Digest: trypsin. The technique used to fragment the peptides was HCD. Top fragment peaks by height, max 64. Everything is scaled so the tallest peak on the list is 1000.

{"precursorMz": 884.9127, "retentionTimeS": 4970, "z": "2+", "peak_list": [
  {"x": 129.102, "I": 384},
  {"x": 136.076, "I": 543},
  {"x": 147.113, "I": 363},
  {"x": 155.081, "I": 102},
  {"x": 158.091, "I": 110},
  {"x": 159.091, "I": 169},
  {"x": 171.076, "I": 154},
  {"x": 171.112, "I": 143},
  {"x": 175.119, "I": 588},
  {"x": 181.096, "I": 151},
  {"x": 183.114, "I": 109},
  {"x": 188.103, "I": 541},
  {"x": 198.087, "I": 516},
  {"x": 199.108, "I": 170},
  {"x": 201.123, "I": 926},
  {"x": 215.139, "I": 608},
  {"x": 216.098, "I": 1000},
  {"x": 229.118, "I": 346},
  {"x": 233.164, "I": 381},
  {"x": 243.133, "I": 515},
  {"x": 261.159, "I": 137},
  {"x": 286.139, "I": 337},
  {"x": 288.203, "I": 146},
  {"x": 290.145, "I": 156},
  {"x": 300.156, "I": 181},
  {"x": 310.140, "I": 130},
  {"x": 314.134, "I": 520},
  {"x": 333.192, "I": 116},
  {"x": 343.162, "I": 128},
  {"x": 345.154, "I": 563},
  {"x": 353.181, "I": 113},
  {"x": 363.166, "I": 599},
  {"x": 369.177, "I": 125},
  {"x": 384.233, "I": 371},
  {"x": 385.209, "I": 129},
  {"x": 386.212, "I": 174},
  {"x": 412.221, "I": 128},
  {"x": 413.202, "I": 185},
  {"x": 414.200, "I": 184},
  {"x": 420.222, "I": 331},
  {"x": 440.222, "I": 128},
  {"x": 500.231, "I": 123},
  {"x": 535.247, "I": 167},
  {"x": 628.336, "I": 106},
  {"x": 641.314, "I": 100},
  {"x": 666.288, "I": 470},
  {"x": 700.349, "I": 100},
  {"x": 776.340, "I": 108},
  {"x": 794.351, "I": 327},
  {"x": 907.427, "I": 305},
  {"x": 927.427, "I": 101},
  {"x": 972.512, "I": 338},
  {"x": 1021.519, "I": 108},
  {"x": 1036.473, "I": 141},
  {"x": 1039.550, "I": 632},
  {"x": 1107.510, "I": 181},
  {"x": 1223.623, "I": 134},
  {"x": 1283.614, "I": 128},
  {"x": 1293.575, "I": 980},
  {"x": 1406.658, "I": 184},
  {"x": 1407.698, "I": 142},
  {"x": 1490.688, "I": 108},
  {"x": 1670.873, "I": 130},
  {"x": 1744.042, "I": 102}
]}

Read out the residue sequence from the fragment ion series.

Neutral mass 1767.811 Da (precursor m/z 884.9127, 2+).

The y series is read from the C-terminus and starts from water plus a proton (19.018):
y1 147.113: +128.095 = K
y2 333.192: +186.079 = W
y3 420.222: +87.030 = S
y4 535.247: +115.025 = D
y5 666.288: +131.041 = M
y6 794.351: +128.063 = Q
y7 907.427: +113.076 = L/I
y8 1036.473: +129.046 = E
y9 1107.510: +71.037 = A
y? 1293.575: +186.065 = a gap that fits W, or A + D, or E + G (order open)
y? 1406.658: +113.083 = L/I
Spacing between the final y ion and MH+: 362.16 = a stretch of undetermined residues

b ions: N-terminus first, starting mass one proton (1.007):
b2 216.098: +215.091 = a gap that fits N + T, or Q + S (order open)
b3 363.166: +147.068 = F

Sequence with mass gaps: <215.091>FL<186.065>AELQMDSWK. Each L may be isoleucine.

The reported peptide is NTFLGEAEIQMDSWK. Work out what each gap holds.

The gap of 215.091 is NT, calculated 215.091.
The gap of 186.065 is GE, calculated 186.064.
Whole peptide: calculated 1767.814 Da, measured 1767.811.

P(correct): 0.99
Ion assignments: 147.113 = y1, 333.192 = y2, 420.222 = y3, 535.247 = y4, 666.288 = y5, 794.351 = y6, 907.427 = y7, 1036.473 = y8, 1107.510 = y9, 1293.575 = y11, 1406.658 = y12, 216.098 = b2, 363.166 = b3, 129.102 = y1-H2O, 776.340 = y6-H2O, 198.087 = b2-H2O, 345.154 = b3-H2O, 188.103 = a2, 300.156 = LGE internal, 159.091 = immonium W